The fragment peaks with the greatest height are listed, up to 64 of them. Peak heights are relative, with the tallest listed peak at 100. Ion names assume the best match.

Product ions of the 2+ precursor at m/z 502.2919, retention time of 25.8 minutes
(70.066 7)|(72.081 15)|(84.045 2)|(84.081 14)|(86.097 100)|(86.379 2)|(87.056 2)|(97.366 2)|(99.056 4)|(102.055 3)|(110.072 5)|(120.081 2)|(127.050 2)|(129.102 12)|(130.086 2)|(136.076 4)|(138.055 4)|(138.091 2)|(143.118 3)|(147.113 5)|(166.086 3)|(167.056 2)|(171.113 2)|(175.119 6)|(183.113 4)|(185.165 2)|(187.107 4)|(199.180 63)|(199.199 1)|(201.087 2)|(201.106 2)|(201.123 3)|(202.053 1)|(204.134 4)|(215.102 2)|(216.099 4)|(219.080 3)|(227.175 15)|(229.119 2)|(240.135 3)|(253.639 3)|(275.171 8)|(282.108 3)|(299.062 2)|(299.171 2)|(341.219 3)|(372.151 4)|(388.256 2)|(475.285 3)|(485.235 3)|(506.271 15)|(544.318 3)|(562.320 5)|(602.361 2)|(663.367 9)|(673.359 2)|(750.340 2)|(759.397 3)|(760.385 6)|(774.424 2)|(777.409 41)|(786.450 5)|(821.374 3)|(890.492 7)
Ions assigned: y1 +K at 147.113 | y2 +G at 204.134 | y3 +A at 275.171 | y4 +I at 388.256 | y5 +S at 475.285 | y6 +S at 562.320 | y7 +T at 663.367 | y8 +N at 777.409 | y9 +I at 890.492 | b2 +II at 227.175 | b3 +N at 341.219 | y1-H2O at 129.102 | y1-NH3 at 130.086 | y2-NH3 at 187.107 | y8-H2O at 759.397 | y8-NH3 at 760.385 | a2 at 199.180 | int SI-H2O at 183.113 | int SI at 201.123 | int NT at 216.099 | Imm-K-NH3 at 84.081 | Imm-L/I at 86.097 | Imm-N at 87.056
Top candidate: IINTSSIAGK
Match confidence: confident
Modifications: none
Intensity explained: 69%
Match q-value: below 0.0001
From protein: Short-chain dehydrogenase/reductase SDR (Pden_0206, A1AYH6)
Position in protein: 141-150
Neutral mass: 1002.569 Da

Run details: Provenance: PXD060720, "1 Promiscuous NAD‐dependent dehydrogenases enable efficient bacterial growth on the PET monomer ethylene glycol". The sample originates from Paracoccus denitrificans SD1. Conditions of this sample: material: cells. Digestion enzyme: trypsin. The instrument in this experiment was Orbitrap Exploris 480; ions were fragmented by HCD.